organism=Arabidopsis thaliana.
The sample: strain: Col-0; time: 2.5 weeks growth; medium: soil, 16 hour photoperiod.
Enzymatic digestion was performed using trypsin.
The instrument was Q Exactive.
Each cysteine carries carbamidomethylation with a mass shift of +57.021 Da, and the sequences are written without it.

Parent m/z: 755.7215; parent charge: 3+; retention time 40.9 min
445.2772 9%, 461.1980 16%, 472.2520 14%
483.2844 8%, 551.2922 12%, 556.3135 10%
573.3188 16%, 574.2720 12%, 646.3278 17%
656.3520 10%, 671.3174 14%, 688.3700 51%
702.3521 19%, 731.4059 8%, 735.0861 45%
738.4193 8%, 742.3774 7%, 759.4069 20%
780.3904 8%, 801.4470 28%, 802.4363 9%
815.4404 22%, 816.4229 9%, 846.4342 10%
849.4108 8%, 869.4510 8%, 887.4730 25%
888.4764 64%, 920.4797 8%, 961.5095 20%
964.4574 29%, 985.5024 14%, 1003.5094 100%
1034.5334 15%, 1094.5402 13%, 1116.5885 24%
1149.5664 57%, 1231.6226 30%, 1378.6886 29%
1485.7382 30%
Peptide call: GKPAEYLQFDLDSLDQNLAK, probability 50% or GKPAEYLQFDIDSLDQNLAK, probability 50%
Peak labels, taking the likeliest candidate:
445.2772: y4
556.3135: y5-NH3
646.3278: b6
688.3700: y6
702.3521: int PAEYLQ
742.3774: b7-NH3
759.4069: b7
780.3904: b14-H2O²⁺
801.4470: y7
869.4510: b8-H2O
887.4730: b8
888.4764: y8
985.5024: y9-H2O
1003.5094: y9
1034.5334: b9
1116.5885: y10
1149.5664: b10
1231.6226: y11
1378.6886: y12